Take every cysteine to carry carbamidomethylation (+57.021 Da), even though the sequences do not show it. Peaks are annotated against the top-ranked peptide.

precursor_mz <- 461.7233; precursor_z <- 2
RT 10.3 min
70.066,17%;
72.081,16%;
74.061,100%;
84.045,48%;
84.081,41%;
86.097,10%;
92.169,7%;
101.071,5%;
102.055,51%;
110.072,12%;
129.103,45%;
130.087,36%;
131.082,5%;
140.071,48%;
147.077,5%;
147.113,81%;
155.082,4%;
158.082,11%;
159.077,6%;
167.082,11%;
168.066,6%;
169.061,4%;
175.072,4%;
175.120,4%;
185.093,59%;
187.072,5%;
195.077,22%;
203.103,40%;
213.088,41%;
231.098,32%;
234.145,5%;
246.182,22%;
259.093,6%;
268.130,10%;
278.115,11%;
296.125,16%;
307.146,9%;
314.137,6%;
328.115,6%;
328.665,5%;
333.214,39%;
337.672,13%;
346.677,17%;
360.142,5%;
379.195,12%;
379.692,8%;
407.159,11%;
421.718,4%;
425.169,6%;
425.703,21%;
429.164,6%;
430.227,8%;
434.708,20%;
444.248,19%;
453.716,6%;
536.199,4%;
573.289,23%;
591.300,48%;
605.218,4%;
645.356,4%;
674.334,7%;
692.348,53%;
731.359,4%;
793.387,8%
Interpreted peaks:
m/z 74.061: T immonium
m/z 147.113: y1
m/z 692.348: y6
m/z 102.055: a1
m/z 591.300: y5
m/z 84.045: E-H2O immonium
m/z 129.103: y1-H2O
m/z 84.081: K-NH3 immonium
m/z 213.088: b2-H2O
m/z 203.103: a2
m/z 333.214: y3
m/z 130.087: y1-NH3
m/z 231.098: b2
m/z 573.289: y5-H2O
m/z 246.182: y2
m/z 444.248: y4-H2O
m/z 346.677: y6^2
m/z 72.081: V immonium
m/z 337.672: y6-H2O^2
m/z 674.334: y6-H2O
m/z 259.093: internal EE
m/z 314.137: b3-H2O
m/z 360.142: internal TEE
Top hit: ETTEESVK
ID confidence: near certain
Modifications: none
Formula: C37H63N9O18
Theoretical neutral mass: 921.4291 Da
Precursor error: +3.2 ppm
Matched intensity: 65%

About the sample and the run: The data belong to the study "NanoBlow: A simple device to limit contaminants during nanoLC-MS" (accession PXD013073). Derived from Mus musculus. Cleaved with trypsin. Run on Q Exactive, fragmented with HCD.